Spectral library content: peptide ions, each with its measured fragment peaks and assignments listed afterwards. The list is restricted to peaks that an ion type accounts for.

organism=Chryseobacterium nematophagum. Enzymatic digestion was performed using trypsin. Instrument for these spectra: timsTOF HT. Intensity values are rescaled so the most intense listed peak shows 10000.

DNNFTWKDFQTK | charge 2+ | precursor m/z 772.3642
ion at 327.093, 1164 <b3-NH3>
ion at 344.124, 2788 <b3>
ion at 359.193, 1670 <y3-NH3>
ion at 519.259, 1308 <internal-KDFQ>
ion at 523.292, 3617 <y4>
ion at 574.223, 1012 <b5-H2O>
ion at 592.233, 2177 <b5>
ion at 600.804, 2617 <y9(2+)>
ion at 638.313, 5682 <y5>
ion at 657.831, 1736 <y10(2+)>
ion at 658.332, 2769 <y10(2+) isotope>
ion at 699.320, 1190 <b11(2+)>
ion at 763.361, 3809 <precursor-H2O(2+)>
ion at 766.410, 6148 <y6>
ion at 952.488, 2670 <y7>
ion at 1021.445, 3189 <b8>
ion at 1035.527, 1092 <y8-H2O>
ion at 1053.541, 10000 <y8>
ion at 1168.506, 1782 <b9>
ion at 1200.613, 1585 <y9>
ion at 1296.570, 1243 <b10>
ion at 1297.631, 1466 <y10-NH3>
ion at 1428.688, 9739 <y11>
ID confidence: very high, 99%

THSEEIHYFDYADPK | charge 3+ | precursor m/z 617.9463
ion at 239.110, 1267 <b2>
ion at 244.164, 2166 <y2>
ion at 350.135, 1147 <internal-DYA>
ion at 417.688, 1216 <b7(2+)>
ion at 437.181, 676 <b4-H2O>
ion at 566.219, 603 <b5-H2O>
ion at 578.263, 646 <y9(2+)>
ion at 584.232, 2908 <b5>
ion at 593.300, 756 <y5>
ion at 621.259, 1099 <b10-H2O(2+)>
ion at 669.316, 1377 <a6>
ion at 679.300, 1417 <b6-H2O>
ion at 697.314, 2520 <b6>
ion at 708.313, 1231 <y6>
ion at 711.800, 771 <b11(2+)>
ion at 795.826, 3955 <b13-H2O(2+)>
ion at 834.377, 2349 <b7>
ion at 855.383, 3364 <y7>
ion at 997.437, 2294 <b8>
ion at 1018.447, 1216 <y8>
ion at 1155.494, 1384 <y9>
ion at 1259.534, 5596 <b10>
ion at 1394.602, 2620 <a11>
ion at 1422.596, 2202 <b11>
ion at 1493.637, 1458 <b12>
ion at 1596.711, 2451 <y13-NH3>
ion at 1608.661, 10000 <b13>
ion at 1613.724, 3931 <y13>
ion at 1750.760, 2067 <y14>
ion at 1851.825, 7886 <precursor>
ID confidence: very high, 99%

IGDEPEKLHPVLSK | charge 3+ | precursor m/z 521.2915
ion at 286.137, 1290 <b3>
ion at 310.211, 869 <internal-PVL>
ion at 347.229, 4053 <y3>
ion at 355.198, 1217 <internal-PEK>
ion at 356.144, 896 <internal-EPE>
ion at 428.284, 787 <y4-H2O>
ion at 446.291, 1007 <y4>
ion at 447.270, 1070 <internal-LHPV>
ion at 525.342, 1803 <y5-H2O>
ion at 525.809, 1564 <y9(2+)>
ion at 543.349, 10000 <y5>
ion at 574.347, 9587 <y10(2+)>
ion at 605.339, 2068 <internal-PEKLH>
ion at 629.858, 2855 <y11-H2O(2+)>
ion at 662.405, 1995 <y6-H2O>
ion at 664.866, 796 <b12(2+)>
ion at 680.410, 4228 <y6>
ion at 696.380, 2498 <y12(2+)>
ion at 716.389, 2059 <y13-NH3(2+)>
ion at 724.893, 6778 <y13(2+)>
ion at 769.367, 1428 <b7>
ion at 793.491, 3084 <y7>
ion at 882.467, 833 <b8>
ion at 921.582, 1628 <y8>
ion at 1050.643, 1016 <y9>
ion at 1147.691, 1537 <y10>
ion at 1215.636, 833 <b11>
ion at 1258.709, 5986 <y11-H2O>
ion at 1430.754, 2745 <y13-H2O>
ID confidence: very high, 99%

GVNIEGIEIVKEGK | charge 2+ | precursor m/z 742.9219
ion at 253.127, 153 <b3-H2O>
ion at 271.140, 1653 <b3>
ion at 315.163, 177 <y3-H2O>
ion at 333.174, 438 <y3>
ion at 357.176, 260 <internal-NIE>
ion at 384.225, 865 <b4>
ion at 413.242, 399 <internal-IEGI>
ion at 414.197, 622 <internal-NIEG>
ion at 429.198, 190 <internal-EGIE>
ion at 461.273, 2064 <y4>
ion at 470.296, 182 <internal-EIVK>
ion at 485.273, 389 <a5>
ion at 496.245, 425 <b5-NH3>
ion at 513.269, 889 <b5>
ion at 551.314, 161 <y10(2+)>
ion at 553.258, 222 <b6-NH3>
ion at 560.337, 1560 <y5>
ion at 641.361, 300 <b12(2+)>
ion at 655.380, 689 <a7>
ion at 656.367, 178 <y12-NH3(2+)>
ion at 656.868, 202 <y12-NH3(2+) isotope>
ion at 664.875, 1982 <y12(2+)>
ion at 666.346, 158 <b7-NH3>
ion at 673.420, 409 <y6>
ion at 683.369, 660 <b7>
ion at 784.419, 227 <a8>
ion at 784.461, 414 <y7-H2O>
ion at 795.389, 379 <b8-NH3>
ion at 802.468, 3391 <y7>
ion at 812.411, 364 <b8>
ion at 908.470, 167 <b9-NH3>
ion at 915.555, 787 <y8>
ion at 925.498, 330 <b9>
ion at 954.562, 674 <y9-H2O>
ion at 972.574, 6196 <y9>
ion at 1083.600, 933 <y10-H2O>
ion at 1101.612, 2676 <y10>
ion at 1214.704, 2158 <y11>
ion at 1281.689, 312 <b12>
ion at 1328.745, 3574 <y12>
ion at 1410.800, 251 <y13-NH3>
ion at 1484.834, 10000 <precursor>
ID confidence: very high, 99%

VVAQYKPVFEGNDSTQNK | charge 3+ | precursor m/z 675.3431
ion at 277.121, 172 <internal-FE>
ion at 292.164, 419 <internal-YK>
ion at 389.216, 260 <y3>
ion at 398.243, 411 <b4>
ion at 490.263, 909 <y4>
ion at 496.715, 175 <y9(2+)>
ion at 561.314, 217 <b5>
ion at 577.292, 704 <y5>
ion at 585.619, 220 <y15(3+)>
ion at 642.324, 191 <y17(3+)>
ion at 689.403, 247 <b6>
ion at 692.318, 688 <y6>
ion at 723.856, 276 <y13-NH3(2+)>
ion at 724.368, 200 <b13(2+)>
ion at 805.383, 466 <y14-NH3(2+)>
ion at 806.369, 676 <y7>
ion at 813.890, 1027 <y14(2+)>
ion at 846.364, 342 <y8-NH3>
ion at 863.388, 2380 <y8>
ion at 869.421, 394 <y15-NH3(2+)>
ion at 885.521, 435 <b8>
ion at 992.428, 858 <y9>
ion at 1032.593, 400 <b9>
ion at 1139.506, 530 <y10>
ion at 1335.622, 2700 <y12>
ion at 1463.700, 952 <y13>
ion at 1626.785, 983 <y14>
ion at 1736.801, 1321 <y15-H2O>
ion at 1754.840, 1615 <y15>
ion at 1807.859, 370 <y16-H2O>
ion at 1825.879, 10000 <y16>
ion at 1907.933, 577 <y17-NH3>
ion at 1924.938, 1201 <y17>
ID confidence: very high, 99%